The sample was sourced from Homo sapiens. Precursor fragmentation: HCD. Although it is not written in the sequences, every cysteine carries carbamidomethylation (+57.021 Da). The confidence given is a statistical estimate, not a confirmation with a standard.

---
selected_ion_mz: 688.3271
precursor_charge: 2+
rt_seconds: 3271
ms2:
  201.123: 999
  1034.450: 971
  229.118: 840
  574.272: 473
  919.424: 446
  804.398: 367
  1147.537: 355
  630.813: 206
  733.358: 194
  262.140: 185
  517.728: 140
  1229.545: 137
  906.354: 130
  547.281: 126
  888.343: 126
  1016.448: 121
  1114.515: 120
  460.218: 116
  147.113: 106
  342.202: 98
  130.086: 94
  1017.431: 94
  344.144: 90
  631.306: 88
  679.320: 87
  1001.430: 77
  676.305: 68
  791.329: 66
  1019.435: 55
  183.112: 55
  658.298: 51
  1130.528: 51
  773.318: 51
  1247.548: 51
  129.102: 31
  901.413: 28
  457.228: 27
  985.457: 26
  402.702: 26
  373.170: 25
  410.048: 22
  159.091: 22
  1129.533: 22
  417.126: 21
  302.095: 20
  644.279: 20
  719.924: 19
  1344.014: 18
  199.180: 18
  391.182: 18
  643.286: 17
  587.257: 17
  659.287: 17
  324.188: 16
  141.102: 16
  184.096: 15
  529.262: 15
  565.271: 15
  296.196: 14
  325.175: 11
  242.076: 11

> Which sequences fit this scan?
- DLIDDAWREDK | 0.99

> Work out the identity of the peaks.
147.113 (y1); 262.140 (y2); 391.182 (y3); 547.281 (y4); 733.358 (y5); 804.398 (y6); 402.702 (y6++); 919.424 (y7); 460.218 (y7++); 1034.450 (y8); 517.728 (y8++); 1147.537 (y9); 574.272 (y9++); 630.813 (y10++); 229.118 (b2); 342.202 (b3); 457.228 (b4); 643.286 (b6); 1114.515 (b9); 1229.545 (b10); 129.102 (y1-H2O); 130.086 (y1-NH3); 373.170 (y3-H2O); 901.413 (y7-H2O); 1016.448 (y8-H2O); 1017.431 (y8-NH3); 1129.533 (y9-H2O); 565.271 (y9-H2O++); 324.188 (b3-H2O); 201.123 (a2); 679.320 (p-H2O++); 302.095 (int. DDA); 344.144 (int. IDD); 587.257 (int. WRED); 159.091 (imm(W))

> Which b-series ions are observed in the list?
b2, b3, b4, b6, b9 and b10.

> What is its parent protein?
Anaphase-promoting complex subunit 13 (ANAPC13, Q9BS18), residues 13 to 23.